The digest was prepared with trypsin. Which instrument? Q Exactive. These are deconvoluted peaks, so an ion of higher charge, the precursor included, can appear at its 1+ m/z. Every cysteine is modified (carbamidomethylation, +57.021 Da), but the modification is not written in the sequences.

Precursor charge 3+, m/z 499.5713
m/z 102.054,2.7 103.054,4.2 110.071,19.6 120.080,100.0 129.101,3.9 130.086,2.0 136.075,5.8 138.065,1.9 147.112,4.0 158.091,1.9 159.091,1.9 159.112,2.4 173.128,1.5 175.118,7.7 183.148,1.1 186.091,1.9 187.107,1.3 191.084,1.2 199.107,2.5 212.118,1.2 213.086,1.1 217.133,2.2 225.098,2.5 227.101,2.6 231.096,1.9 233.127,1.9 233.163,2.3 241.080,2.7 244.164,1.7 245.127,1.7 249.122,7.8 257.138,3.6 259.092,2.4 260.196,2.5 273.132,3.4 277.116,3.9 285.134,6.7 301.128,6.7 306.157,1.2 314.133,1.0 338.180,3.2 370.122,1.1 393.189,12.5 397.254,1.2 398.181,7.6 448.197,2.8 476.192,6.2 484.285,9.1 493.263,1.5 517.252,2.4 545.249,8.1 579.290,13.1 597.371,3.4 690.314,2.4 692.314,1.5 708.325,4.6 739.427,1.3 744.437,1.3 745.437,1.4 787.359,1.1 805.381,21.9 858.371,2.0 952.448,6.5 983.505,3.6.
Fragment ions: {"y1 +R": 175.118, "y2 +M": 306.157, "y3 +S": 393.189, "y5 +SV": 579.290, "y6 +E": 708.325, "y7 +P": 805.381, "y8 +F": 952.448, "b2 +FP": 245.127, "b4 +YH": 545.249, "b5 +F": 692.314, "y1-NH3": 158.091, "y6-H2O": 690.314, "a2": 217.133, "a4": 517.252, "internal SV-CO": 159.112, "internal SV": 187.107, "internal PE-CO": 199.107, "internal PE": 227.101, "internal HF-CO": 257.138, "internal YH-CO": 273.132, "internal HF": 285.134, "internal YH": 301.128, "internal PES": 314.133, "internal PYH": 398.181, "internal YHF": 448.197, "immonium E": 102.054, "immonium H": 110.071, "immonium F": 120.080, "immonium Y": 136.075}
Top candidate: FPYHFPESVSMR (confidence 0.99)
Theoretical neutral mass: 1495.6918 Da; Share of listed intensity explained: 74%; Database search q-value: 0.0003; Neutral mass: 1495.692 Da; Residues the ladder does not order: F1-P2, Y3-H4, S8-V9